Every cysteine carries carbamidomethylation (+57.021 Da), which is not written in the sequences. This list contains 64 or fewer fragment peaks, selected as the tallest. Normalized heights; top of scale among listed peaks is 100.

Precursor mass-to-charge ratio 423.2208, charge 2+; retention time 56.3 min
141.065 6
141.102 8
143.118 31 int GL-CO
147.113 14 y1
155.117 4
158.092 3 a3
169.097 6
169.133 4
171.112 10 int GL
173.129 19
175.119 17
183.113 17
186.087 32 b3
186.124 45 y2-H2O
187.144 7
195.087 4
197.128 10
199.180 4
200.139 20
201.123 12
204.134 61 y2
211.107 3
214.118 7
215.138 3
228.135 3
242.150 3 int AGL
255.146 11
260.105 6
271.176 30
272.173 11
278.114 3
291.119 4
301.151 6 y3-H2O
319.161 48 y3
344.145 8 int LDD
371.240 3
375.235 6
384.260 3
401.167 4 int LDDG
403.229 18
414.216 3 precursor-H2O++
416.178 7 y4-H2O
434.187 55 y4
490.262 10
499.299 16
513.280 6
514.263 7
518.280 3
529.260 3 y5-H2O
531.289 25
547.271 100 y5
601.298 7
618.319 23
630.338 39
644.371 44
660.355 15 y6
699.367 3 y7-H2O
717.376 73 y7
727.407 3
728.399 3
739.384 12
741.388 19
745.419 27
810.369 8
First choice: GAGLLDDGK
Confidence: near certain, 99%
Alternatives: -
Mods: none | Monoisotopic mass: 844.4290 Da | Matched intensity: 51% | Backbone bonds with an ion: 7 of 8 | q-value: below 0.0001 | Protein match: Probable transcriptional regulatory protein Bd1964 (Bd1964, P62033) | Organism: Bdellovibrio bacteriovorus | Observed mass: 844.427 Da | Stretches of unproven order: G1-A2

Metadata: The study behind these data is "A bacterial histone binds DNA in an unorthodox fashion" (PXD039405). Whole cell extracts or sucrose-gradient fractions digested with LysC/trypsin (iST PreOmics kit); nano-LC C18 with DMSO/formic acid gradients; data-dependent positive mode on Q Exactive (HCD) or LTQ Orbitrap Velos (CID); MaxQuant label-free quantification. Conditions of this sample: organism: Bdellovibrio bacteriovorus; material: cells; extract: whole cell extract; method: Q Exactive, HCD, 120 min gradient. The digesting enzyme was trypsin. Acquired with HCD fragmentation.